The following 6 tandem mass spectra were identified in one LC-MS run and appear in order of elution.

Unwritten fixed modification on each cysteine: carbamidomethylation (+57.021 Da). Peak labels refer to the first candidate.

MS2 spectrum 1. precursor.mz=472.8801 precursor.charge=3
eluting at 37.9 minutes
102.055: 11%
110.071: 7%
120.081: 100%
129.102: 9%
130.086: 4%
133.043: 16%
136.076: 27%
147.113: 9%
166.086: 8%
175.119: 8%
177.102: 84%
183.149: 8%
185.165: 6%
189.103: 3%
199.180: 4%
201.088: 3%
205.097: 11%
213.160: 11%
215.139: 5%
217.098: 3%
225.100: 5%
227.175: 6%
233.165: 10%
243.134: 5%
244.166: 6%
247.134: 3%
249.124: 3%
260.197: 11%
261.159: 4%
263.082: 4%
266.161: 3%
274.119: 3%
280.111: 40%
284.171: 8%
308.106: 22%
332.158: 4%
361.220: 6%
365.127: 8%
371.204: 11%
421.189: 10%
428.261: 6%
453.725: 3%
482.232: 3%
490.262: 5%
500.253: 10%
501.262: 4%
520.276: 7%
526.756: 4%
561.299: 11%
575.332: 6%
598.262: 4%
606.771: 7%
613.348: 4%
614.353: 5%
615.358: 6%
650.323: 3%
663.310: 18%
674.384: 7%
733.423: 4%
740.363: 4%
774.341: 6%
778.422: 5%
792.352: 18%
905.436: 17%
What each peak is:
147.113  y1 +K
284.171  y2 +H
371.204  y3 +S
663.310  y5 +YE
332.158  y5 2+
792.352  y6 +E
905.436  y7 +L
526.756  y8 2+ +F
606.771  y9 2+ +C
205.097  b2 +GF
365.127  b3 +C
129.102  y1-H2O
130.086  y1-NH3
266.161  y2-H2O
482.232  y4-H2O
774.341  y6-H2O
598.262  y9-NH3 2+
177.102  a2
215.139  LE-CO internal
225.100  SH internal
233.165  FL-CO internal
243.134  LE internal
261.159  FL internal
280.111  FC-CO internal
308.106  FC internal
421.189  CFL internal
102.055  immonium E
110.071  immonium H
120.081  immonium F
133.043  immonium C(cam)
136.076  immonium Y
Candidates, best first:
1. GFCFLEYESHK | secure, 99%
Species: Psylliodes chrysocephalus
Residues the ladder does not order: G1-F2, Y7-E8

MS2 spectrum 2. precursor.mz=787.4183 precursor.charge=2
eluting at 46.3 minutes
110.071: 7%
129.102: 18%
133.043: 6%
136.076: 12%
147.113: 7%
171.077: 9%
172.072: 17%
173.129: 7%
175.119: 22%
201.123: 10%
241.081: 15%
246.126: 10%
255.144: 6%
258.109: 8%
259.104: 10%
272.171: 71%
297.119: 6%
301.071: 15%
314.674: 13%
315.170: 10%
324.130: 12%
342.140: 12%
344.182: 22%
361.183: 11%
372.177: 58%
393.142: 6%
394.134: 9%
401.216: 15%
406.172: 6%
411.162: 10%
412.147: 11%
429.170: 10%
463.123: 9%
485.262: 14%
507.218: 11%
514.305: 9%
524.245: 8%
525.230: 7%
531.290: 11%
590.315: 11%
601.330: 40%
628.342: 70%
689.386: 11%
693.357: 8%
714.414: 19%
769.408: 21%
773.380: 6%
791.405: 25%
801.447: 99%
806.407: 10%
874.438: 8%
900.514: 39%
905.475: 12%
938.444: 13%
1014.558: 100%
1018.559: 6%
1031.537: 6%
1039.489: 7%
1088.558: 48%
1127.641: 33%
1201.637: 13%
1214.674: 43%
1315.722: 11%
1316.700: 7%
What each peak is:
175.119  y1 +R
272.171  y2 +P
401.216  y3 +E
601.330  y5 +SL
714.414  y6 +L
801.447  y7 +S
900.514  y8 +V
1014.558  y9 +N
1127.641  y10 +I
1214.674  y11 +S
1315.722  y12 +T
172.072  b2 +GN
259.104  b3 +S
773.380  b8
255.144  y2-NH3
342.140  b4-H2O
429.170  b5-H2O
173.129  SI-CO internal
201.123  SI internal
Candidates, best first:
1. GNSTSINVSLSLEPR | probable, 90%
Species: Psylliodes chrysocephalus
Residues the ladder does not order: G1-N2, S11-L12

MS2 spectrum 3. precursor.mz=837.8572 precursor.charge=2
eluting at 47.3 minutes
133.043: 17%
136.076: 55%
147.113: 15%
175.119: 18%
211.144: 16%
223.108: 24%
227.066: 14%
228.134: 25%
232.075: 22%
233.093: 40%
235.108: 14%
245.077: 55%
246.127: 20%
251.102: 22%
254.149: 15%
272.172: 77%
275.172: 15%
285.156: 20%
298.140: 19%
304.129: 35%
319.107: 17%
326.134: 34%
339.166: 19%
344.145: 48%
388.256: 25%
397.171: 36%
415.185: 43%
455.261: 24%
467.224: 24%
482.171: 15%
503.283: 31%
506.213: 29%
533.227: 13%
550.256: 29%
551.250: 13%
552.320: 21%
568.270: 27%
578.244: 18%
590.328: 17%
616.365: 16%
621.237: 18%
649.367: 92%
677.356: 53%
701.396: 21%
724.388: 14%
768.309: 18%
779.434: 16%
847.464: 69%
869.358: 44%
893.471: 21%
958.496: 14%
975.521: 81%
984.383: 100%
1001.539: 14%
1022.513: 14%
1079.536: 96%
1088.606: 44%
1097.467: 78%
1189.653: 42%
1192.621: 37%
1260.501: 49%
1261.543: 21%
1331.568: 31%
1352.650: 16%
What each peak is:
175.119  y1 +R
506.213  y4 +CNG
621.237  y5 +D
768.309  y6 +F
869.358  y7 +T
984.383  y8 +D
1097.467  y9 +I
1331.568  y11 +AY
245.077  b2 +ED
344.145  b3 +V
415.185  b4 +A
578.244  b5 +Y
227.066  b2-H2O
326.134  b3-H2O
397.171  b4-H2O
133.043  immonium C(cam)
136.076  immonium Y
Candidates, best first:
1. EDVAYIDTFDCNGR | secure, 99%
Species: Psylliodes chrysocephalus
Residues the ladder does not order: E1-D2, C11-G13
Further peaks fit a co-eluting peptide: EGLNATIQGISGTGSLR, charge 2, m/z 837.44; its peaks: y6 590.328, y7 677.356, y9 847.464, y10 975.521, y11 1088.606, y12 1189.653

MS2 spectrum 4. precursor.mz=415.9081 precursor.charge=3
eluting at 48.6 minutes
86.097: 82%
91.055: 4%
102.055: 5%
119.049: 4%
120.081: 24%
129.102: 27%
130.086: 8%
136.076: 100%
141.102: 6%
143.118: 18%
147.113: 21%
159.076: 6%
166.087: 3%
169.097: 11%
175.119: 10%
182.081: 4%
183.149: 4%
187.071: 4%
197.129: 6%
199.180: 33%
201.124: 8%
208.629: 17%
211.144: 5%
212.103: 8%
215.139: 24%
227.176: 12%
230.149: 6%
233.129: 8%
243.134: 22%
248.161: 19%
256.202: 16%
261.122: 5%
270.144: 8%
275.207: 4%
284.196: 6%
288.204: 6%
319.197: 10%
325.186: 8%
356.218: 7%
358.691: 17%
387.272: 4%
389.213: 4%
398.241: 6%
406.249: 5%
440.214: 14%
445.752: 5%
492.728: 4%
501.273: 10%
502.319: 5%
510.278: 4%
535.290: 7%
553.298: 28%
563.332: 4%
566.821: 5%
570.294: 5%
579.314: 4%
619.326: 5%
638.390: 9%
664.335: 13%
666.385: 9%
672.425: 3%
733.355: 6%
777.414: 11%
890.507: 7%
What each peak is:
147.113  y1 +K
275.207  y2 +K
406.249  y3 +M
535.290  y4 +E
664.335  y5 +E
777.414  y6 +L
389.213  y6 2+
890.507  y7 +L
445.752  y7 2+
510.278  y8 2+ +E
566.821  y9 2+ +L
227.176  b2 +LL
356.218  b3 +E
129.102  y1-H2O
130.086  y1-NH3
501.273  y8-H2O 2+
199.180  a2
86.097  immonium L/I
102.055  immonium E
Candidates, best first:
1. LLELLEEMKK | secure, 99%
Species: Psylliodes chrysocephalus
Residues the ladder does not order: none

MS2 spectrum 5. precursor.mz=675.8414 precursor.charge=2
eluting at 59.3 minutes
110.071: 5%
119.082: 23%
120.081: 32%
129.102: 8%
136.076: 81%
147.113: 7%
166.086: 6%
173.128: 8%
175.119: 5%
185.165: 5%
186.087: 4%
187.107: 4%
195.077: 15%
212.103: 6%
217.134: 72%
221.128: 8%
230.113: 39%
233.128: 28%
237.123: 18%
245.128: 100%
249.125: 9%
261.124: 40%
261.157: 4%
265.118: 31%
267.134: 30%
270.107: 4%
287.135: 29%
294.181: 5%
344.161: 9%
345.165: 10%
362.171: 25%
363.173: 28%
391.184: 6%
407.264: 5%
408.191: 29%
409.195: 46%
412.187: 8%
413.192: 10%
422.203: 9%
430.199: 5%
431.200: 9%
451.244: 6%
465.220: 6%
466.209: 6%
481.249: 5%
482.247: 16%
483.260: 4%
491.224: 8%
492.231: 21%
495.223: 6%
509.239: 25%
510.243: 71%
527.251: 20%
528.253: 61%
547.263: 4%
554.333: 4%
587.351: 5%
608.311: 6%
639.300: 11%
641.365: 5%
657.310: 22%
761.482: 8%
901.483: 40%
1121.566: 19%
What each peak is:
147.113  y1 +K
294.181  y2 +F
407.264  y3 +L
554.333  y4 +F
641.365  y5 +S
901.483  y7 +PY
451.244  y7 2+
1121.566  y9 +GY
230.113  b2 +TQ
287.135  b3 +G
129.102  y1-H2O
212.103  b2-H2O
270.107  b3-NH3
495.223  PYSF internal
608.311  PYSFL internal
120.081  immonium F
136.076  immonium Y
Candidates, best first:
1. TQGYPYSFLFK | secure, 99%
Species: Psylliodes chrysocephalus
Residues the ladder does not order: T1-Q2, P5-Y6

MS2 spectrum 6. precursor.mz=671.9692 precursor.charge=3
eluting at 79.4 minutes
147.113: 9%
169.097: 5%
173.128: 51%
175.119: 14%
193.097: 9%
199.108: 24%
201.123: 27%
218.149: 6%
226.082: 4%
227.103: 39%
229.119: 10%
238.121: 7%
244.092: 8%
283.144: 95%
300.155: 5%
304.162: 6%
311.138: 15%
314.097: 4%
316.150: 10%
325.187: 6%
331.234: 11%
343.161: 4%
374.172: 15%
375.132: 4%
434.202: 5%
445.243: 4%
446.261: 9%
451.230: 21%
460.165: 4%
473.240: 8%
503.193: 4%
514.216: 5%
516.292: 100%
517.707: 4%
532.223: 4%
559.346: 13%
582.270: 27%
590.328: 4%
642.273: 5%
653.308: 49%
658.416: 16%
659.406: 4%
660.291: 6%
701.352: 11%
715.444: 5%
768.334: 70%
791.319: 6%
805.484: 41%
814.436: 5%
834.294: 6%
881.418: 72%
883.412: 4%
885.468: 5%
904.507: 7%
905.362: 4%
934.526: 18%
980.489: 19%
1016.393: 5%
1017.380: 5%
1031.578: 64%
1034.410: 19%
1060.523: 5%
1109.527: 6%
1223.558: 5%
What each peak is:
175.119  y1 +R
304.162  y2 +E
451.230  y3 +F
582.270  y4 +M
653.308  y5 +A
768.334  y6 +D
881.418  y7 +L
980.489  y8 +V
1109.527  y9 +E
201.123  b2 +SL
316.150  b3 +D
532.223  b5 +SE
791.319  b7 +QM
905.362  b8 +N
1034.410  b9 +E
434.202  y3-NH3
514.216  b5-H2O
642.273  b6-H2O
1016.393  b9-H2O
1017.380  b9-NH3
173.128  a2
226.082  NE-H2O internal
229.119  LD internal
244.092  NE internal
300.155  LDA internal
343.161  NEV internal
375.132  MNE internal
460.165  DSEQ internal
503.193  EQMN internal
Candidates, best first:
1. SLDSEQMNEVLDAMFER | secure, 99%
Species: Psylliodes chrysocephalus
Residues the ladder does not order: S1-L2, S4-E5, Q6-M7
Further peaks fit a co-eluting peptide: YFPEFVLDLAK, charge 2, m/z 671.36; its peaks: y1 147.113, y2 218.149, b2 311.138, y3 331.234, y4 446.261, y5 559.346, y6 658.416, y7 805.484, y8 934.526, y9 1031.578

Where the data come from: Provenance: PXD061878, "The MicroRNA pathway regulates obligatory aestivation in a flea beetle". This one is from Psylliodes chrysocephalus. Experimental condition: material: whole body, adult females (pool of 4). enzyme=trypsin. These are HCD spectra acquired on Q Exactive.